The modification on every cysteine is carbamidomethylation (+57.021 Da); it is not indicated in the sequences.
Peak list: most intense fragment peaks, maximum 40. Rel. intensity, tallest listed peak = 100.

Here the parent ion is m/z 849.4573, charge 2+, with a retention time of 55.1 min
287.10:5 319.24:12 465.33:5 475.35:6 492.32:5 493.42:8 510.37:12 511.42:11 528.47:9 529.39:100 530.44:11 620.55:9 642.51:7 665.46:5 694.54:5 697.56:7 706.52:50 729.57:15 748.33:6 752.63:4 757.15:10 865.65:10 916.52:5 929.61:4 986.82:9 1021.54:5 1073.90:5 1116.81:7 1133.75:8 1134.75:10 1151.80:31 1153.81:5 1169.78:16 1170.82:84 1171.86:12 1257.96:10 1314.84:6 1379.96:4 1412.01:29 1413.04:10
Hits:
1) QGTPGSPSGSLSIPITAK	very high
Modified residues: none | Intensity explained: 85% | Backbone bonds with an ion: 12 of 17 | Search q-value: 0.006 | Order taken from the database: Q1-G2, S10-L11, P14-I15, T16-K18
Matched peaks:
b3 287.10
y3 319.24
y9++ 465.33
b6-H2O 510.37
b6 528.47
y5 529.39
y5 iso1 530.44
y13-H2O++ 620.55
y6 642.51
b8-H2O 694.54
y15-H2O++ 697.56
y15++ 706.52
y7 729.57
b9-NH3 752.63
y16++ 757.15
y9 929.61
y10 986.82
y11 1073.90
b13-H2O 1151.80
y12-NH3 1153.81
b13 1169.78
y12 1170.82
y12 iso1 1171.86
y13 1257.96
y14 1314.84
b15 1379.96
y15 1412.01
y15 iso1 1413.04

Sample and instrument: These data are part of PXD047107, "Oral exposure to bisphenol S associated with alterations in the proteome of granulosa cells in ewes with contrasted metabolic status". Sample organism: Ovis aries. Sample details: strain: Ile-de-France; material: granulosa cells from preovulatory follicles; fraction: gel band 3. Proteins were proteolysed with trypsin. Which instrument? LTQ Orbitrap Velos. Fragments were measured at unit resolution, so match them within 0.5 m/z.